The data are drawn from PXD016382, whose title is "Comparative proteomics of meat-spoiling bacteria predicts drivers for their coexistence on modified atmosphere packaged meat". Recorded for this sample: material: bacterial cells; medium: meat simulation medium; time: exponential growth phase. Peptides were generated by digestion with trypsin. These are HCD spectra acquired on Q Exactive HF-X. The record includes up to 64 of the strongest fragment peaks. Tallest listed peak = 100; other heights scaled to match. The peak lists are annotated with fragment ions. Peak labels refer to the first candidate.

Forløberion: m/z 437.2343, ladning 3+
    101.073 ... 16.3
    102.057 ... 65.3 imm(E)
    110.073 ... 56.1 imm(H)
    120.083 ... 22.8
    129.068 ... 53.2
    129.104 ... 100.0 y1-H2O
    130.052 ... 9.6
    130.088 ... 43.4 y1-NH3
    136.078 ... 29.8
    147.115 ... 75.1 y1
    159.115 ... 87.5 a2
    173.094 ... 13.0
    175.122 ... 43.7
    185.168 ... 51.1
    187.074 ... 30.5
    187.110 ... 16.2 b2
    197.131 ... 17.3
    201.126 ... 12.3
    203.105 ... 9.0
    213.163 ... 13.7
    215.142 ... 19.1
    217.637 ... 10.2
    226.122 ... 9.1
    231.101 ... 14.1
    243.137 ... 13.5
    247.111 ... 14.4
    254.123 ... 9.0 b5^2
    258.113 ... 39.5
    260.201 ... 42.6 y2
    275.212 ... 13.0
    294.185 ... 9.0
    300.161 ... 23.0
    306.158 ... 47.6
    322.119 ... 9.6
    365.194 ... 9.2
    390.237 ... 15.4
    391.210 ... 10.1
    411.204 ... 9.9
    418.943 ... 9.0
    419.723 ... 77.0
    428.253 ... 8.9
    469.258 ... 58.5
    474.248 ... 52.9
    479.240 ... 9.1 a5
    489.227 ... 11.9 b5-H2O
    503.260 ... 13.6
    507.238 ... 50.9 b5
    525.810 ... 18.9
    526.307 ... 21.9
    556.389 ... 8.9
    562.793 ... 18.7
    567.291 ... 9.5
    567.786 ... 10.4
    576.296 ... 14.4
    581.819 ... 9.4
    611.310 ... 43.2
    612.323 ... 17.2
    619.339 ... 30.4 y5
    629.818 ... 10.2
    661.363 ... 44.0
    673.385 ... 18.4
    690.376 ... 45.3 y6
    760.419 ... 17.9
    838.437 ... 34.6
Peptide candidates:
1) SVS(-h2o)NHIATEEIK	likely, 80%